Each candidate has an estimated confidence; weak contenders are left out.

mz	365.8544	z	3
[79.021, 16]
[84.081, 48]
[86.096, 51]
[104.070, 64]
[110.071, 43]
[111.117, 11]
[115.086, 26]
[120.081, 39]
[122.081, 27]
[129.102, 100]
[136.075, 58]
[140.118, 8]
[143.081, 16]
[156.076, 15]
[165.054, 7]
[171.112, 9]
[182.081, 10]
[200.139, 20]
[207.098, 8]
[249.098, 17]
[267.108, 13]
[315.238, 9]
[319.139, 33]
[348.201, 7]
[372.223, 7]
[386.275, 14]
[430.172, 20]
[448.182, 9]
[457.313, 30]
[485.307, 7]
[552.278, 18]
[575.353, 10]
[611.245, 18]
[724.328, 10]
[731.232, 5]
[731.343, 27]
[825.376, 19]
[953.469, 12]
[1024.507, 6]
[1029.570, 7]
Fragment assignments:
ion	m/z
y1	182.08
y2	319.14
y3	448.18
y4	611.25
y5	724.33
y6	825.38
y7	953.47
y8	1024.51
b2	143.08
b4	372.22
b5	485.31
y3-H2O	430.17
a2	115.09
a5	457.31
imm. K-NH3	84.08
imm. L/I	86.10
imm. H	110.07
imm. Y	136.08
Top candidate: AAKTLYEHY (confidence 0.99)
Precursor error: +1.6 ppm
Cleavages seen: 8 of 8
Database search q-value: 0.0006
Species: Homo sapiens
Observed mass: 1094.541 Da

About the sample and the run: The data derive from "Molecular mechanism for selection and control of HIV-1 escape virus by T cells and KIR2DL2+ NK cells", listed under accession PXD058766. The study covers Homo sapiens and Human immunodeficiency virus 1. Sample conditions: strain: CD4.221-C*12:02; material: B lymphoblastoid cells; treatment: HIV-1 NL4-3 infection; genotype: virus wild type; time: 3 days post infection; extract: HLA class I peptides (W6/32 immunoprecipitation); fraction: odd fraction pool. Proteolytic digestion was not part of the sample preparation. The instrument in this experiment was Q Exactive HF.